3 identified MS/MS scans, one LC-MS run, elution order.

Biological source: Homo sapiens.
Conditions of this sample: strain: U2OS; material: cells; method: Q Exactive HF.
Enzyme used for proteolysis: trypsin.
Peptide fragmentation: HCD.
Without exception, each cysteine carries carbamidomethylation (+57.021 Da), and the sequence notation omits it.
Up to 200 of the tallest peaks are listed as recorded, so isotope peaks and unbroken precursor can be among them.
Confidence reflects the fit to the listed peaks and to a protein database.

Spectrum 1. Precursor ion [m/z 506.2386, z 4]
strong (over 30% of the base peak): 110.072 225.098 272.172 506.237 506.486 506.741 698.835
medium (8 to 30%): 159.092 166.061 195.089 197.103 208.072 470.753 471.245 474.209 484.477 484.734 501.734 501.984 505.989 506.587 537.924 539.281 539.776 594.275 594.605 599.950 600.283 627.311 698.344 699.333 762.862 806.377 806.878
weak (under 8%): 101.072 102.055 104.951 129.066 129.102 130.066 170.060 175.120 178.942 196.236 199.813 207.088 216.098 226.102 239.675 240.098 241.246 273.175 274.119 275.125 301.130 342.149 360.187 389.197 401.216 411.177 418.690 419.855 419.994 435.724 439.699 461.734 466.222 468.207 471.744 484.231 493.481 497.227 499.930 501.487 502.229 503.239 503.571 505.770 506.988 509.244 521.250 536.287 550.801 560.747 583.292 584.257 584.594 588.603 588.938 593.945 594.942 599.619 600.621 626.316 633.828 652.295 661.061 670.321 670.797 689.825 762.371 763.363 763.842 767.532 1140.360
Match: SHWSQGSSSHASRPQ[Deamidated]EPR (confidence 99%)
Calculated monoisotopic mass: 2020.9100 Da
Intensity explained: 68%
Protein match: E3 ubiquitin-protein ligase Arkadia (RNF111, Q6ZNA4)
Order taken from the database: S12-R13, P14-Q15
Annotation: 101.072: imm(Q), 102.055: imm(E), 110.072: imm(H), 159.092: imm(W), 175.120: y1, 197.103: a2, 207.088: b2-H2O, 216.098: internal SQ, 225.098: b2, 226.102: b2 isotope, 272.172: y2, 273.175: y2 isotope, 274.119: internal WS, 342.149: b6++, 360.187: y9+++, 389.197: y10+++, 401.216: y3, 411.177: b3, 435.724: y7++, 466.222: y13+++, 471.245: y8++, 471.744: y8++ isotope, 484.477: y17++++, 501.734: p-H2O++++, 501.984: p-NH3++++, 506.237: p++++, 506.486: p++++ isotope, 506.741: p++++ 2nd isotope, 506.988: p++++ 3rd isotope, 537.924: y15+++, 539.776: y9++, 583.292: y10++, 584.257: b16+++, 584.594: b16+++ isotope, 599.950: y16+++, 600.283: y16+++ isotope, 600.621: y16+++ 2nd isotope, 627.311: y5, 670.321: y12++, 689.825: y13-H2O++, 698.835: y13++, 699.333: y13++ isotope, 762.862: y14++, 763.363: y14++ isotope, 806.377: y15++, 806.878: y15++ isotope

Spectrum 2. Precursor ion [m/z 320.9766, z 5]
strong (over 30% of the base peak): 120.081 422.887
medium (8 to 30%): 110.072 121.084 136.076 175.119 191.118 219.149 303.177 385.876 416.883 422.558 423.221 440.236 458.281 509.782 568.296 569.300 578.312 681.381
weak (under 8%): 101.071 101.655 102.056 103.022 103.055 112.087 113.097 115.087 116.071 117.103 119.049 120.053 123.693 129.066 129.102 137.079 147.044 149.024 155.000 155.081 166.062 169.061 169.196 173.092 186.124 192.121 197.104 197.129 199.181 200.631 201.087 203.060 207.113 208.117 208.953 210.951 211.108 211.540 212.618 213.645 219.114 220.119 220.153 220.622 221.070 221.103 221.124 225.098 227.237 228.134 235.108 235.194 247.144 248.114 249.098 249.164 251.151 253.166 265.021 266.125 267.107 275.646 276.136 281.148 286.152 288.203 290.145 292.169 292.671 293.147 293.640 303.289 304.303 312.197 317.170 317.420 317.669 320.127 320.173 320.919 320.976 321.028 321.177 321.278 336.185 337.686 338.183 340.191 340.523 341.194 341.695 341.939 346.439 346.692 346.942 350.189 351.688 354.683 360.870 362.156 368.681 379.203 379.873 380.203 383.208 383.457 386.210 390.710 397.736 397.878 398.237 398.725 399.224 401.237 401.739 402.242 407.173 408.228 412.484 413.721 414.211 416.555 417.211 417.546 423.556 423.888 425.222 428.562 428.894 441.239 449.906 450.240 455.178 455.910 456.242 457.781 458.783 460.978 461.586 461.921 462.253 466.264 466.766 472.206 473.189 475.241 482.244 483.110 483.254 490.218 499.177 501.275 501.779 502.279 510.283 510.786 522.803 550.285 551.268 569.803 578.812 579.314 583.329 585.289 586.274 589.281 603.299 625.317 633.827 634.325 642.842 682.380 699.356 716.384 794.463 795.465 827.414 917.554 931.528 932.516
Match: AFVQHSHLIQHQR (confidence 99%)
Calculated monoisotopic mass: 1599.8382 Da
Intensity explained: 54%
Protein match: Zinc finger protein 250 (ZNF250, P15622)
Order taken from the database: A1-F2
Annotation: 101.071: imm(Q), 110.072: imm(H), 112.087: imm(R-NH3), 120.081: imm(F), 121.084: imm(F) isotope, 175.119: y1, 191.118: a2, 192.121: a2 isotope, 197.104: internal HS-CO, 219.114: b2, 219.149: internal FV-CO, 220.153: internal FV-CO isotope, 220.622: y3++, 221.124: y3++ isotope, 225.098: internal HS, 228.134: internal VQ, 247.144: internal FV, 251.151: internal HL, 266.125: internal QH, 276.136: y4-NH3++, 286.152: y2-NH3, 303.177: y2, 320.173: internal SHL-H2O, 320.976: p^5, 321.177: p^5 isotope, 338.183: internal SHL, 340.191: y8+++, 340.523: y8+++ isotope, 341.194: y5++, 341.695: y5++ isotope, 362.156: internal HSH, 385.876: y9+++, 386.210: y9+++ isotope, 397.736: y6++, 398.237: y6++ isotope, 428.562: y10+++, 428.894: y10+++ isotope, 440.236: y3, 441.239: y3 isotope, 461.586: y11+++, 461.921: y11+++ isotope, 462.253: y11+++ 2nd isotope, 466.264: y7++, 466.766: y7++ isotope, 475.241: internal HSHL, 490.218: internal QHSH, 509.782: y8++, 510.283: y8++ isotope, 510.786: y8++ 2nd isotope, 550.285: y4-H2O, 551.268: y4-NH3, 568.296: y4, 569.300: y4 isotope, 578.312: y9++, 578.812: y9++ isotope, 579.314: y9++ 2nd isotope, 633.827: y10-NH3++, 634.325: y10-NH3++ isotope, 681.381: y5, 682.380: y5 isotope, 794.463: y6, 795.465: y6 isotope, 931.528: y7

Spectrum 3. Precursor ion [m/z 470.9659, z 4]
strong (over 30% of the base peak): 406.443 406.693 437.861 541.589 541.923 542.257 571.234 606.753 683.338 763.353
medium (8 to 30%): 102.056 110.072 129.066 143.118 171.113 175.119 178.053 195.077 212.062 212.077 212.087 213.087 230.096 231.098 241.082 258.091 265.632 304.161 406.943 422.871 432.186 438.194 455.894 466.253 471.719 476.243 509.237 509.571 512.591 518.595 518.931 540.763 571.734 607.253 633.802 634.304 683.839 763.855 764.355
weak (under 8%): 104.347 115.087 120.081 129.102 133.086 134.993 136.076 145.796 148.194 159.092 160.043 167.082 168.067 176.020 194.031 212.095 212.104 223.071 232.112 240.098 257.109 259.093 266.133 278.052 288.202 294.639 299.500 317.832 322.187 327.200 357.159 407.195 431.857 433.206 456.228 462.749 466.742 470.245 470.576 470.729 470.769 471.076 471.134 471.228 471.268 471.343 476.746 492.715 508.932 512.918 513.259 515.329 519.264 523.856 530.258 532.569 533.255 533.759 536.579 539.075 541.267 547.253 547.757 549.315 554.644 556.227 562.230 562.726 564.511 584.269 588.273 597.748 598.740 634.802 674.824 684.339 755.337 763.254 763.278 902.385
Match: EEPCVWEQRHPEER (confidence 99%)
Calculated monoisotopic mass: 1879.8271 Da
Intensity explained: 56%
Protein match: Zinc finger protein 282 (ZNF282, Q9UDV7)
Order taken from the database: Q8-H10
Annotation: 102.056: a1, 110.072: imm(H), 159.092: imm(W), 175.119: y1, 230.096: internal PC-CO, 231.098: a2, 241.082: b2-H2O, 258.091: internal PC, 259.093: internal EE, 265.632: y4++, 266.133: y4++ isotope, 304.161: y2, 317.832: y7+++, 357.159: internal PCV, 406.443: y12++++, 406.693: y12++++ isotope, 406.943: y12++++ 2nd isotope, 407.195: y12++++ 3rd isotope, 422.871: y9+++, 433.206: y3, 455.894: y10+++, 456.228: y10+++ isotope, 476.243: y7++, 476.746: y7++ isotope, 509.237: y11+++, 509.571: y11+++ isotope, 530.258: y4, 540.763: y8++, 541.267: y8++ isotope, 541.589: y12+++, 541.923: y12+++ isotope, 542.257: y12+++ 2nd isotope, 633.802: y9++, 634.304: y9++ isotope, 634.802: y9++ 2nd isotope, 674.824: y10-NH3++, 683.338: y10++, 683.839: y10++ isotope, 684.339: y10++ 2nd isotope, 763.353: y11++, 763.855: y11++ isotope, 764.355: y11++ 2nd isotope